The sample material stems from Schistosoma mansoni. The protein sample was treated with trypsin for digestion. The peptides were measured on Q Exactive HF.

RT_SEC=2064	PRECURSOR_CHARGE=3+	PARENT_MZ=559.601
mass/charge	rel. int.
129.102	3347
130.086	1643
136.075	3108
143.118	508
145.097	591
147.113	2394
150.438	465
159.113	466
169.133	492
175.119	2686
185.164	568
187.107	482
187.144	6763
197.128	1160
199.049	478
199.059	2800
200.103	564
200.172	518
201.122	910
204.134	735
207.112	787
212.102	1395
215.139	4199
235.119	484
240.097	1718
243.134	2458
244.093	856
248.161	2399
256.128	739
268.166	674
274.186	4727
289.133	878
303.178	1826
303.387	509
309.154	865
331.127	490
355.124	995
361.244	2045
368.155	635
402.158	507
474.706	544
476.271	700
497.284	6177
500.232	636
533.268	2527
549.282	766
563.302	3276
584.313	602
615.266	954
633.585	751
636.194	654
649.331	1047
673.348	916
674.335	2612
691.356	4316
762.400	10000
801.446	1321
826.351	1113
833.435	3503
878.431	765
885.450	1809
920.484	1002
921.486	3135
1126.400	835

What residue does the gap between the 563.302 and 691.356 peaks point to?
That is a gap of 128.054, so it matches glutamine (Q) (residue mass 128.059).

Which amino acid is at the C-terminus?
Lysine, K.

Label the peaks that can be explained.
147.11,y1
248.16,y2
361.24,y3
476.27,y4
563.30,y5
691.36,y6
762.40,y7
833.44,y8
243.13,b2
500.23,b4
615.27,b5
129.10,y1-H2O
130.09,y1-NH3
673.35,y6-H2O
674.34,y6-NH3
826.35,b8-H2O
215.14,a2
244.09,DGA internal
331.13,QSD internal
402.16,AQSD internal

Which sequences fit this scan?
LEEQDGATAAQSDLTK (0.99)

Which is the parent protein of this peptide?
Paramyosin (A0A3Q0KIP4), residues 1136 to 1151; the same sequence is also encoded elsewhere (other genes: 4).

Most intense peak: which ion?
m/z 762.400: y7, the last 7 residues (AQSDLTK), charge 1+.

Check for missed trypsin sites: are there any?
None.